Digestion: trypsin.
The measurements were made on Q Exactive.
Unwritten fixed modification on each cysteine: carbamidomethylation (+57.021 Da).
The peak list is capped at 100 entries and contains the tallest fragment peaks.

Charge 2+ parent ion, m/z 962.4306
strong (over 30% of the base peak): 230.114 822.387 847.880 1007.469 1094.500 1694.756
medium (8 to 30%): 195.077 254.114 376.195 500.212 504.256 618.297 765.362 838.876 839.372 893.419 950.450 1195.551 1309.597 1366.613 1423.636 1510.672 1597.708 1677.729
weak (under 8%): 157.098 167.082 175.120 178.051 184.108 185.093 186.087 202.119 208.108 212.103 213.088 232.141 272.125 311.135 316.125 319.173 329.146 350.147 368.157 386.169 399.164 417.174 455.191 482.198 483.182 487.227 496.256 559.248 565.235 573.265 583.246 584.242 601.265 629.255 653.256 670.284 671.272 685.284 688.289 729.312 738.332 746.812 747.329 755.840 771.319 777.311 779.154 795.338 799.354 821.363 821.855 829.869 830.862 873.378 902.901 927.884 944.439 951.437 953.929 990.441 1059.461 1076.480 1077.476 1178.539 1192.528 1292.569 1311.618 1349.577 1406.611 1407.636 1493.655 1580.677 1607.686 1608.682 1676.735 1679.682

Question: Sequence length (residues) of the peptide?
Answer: It has 21 residues.

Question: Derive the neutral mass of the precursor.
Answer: 1922.847 Da, which is the difference m/z − 1.00728 multiplied by 2.

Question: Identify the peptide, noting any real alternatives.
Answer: TQPSSGGNTSGGAGFNQGSGR (prob. 0.99)

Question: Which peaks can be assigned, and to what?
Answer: 157.098 = int. PS-CO | 167.082 = int. PS-H2O | 175.120 = y1 | 185.093 = int. PS | 186.087 = int. QG | 202.119 = a2 | 212.103 = b2-H2O | 213.088 = b2-NH3 | 230.114 = b2 | 232.141 = y2 | 254.114 = int. PSS-H2O | 272.125 = int. PSS | 316.125 = int. SGGN | 319.173 = y3 | 329.146 = int. PSSG | 376.195 = y4 | 386.169 = int. PSSGG | 487.227 = y5-NH3 | 500.212 = int. PSSGGN | 504.256 = y5 | 601.265 = y6-NH3 | 618.297 = y6 | 729.312 = b8 | 747.329 = y17-NH3++ | 755.840 = y17++ | 765.362 = y7 | 799.354 = y18++ | 822.387 = y8 | 838.876 = y19-H2O++ | 839.372 = y19-NH3++ | 847.880 = y19++ | 893.419 = y9 | 902.901 = y20-H2O++ | 950.450 = y10 | 953.929 = precursor-NH3++ | 990.441 = y11-NH3 | 1007.469 = y11 | 1077.476 = y12-NH3 | 1094.500 = y12 | 1195.551 = y13 | 1292.569 = y14-NH3 | 1309.597 = y14 | 1349.577 = y15-NH3 | 1366.613 = y15 | 1406.611 = y16-NH3 | 1423.636 = y16 | 1510.672 = y17 | 1580.677 = y18-NH3 | 1597.708 = y18 | 1676.735 = y19-H2O | 1677.729 = y19-NH3 | 1694.756 = y19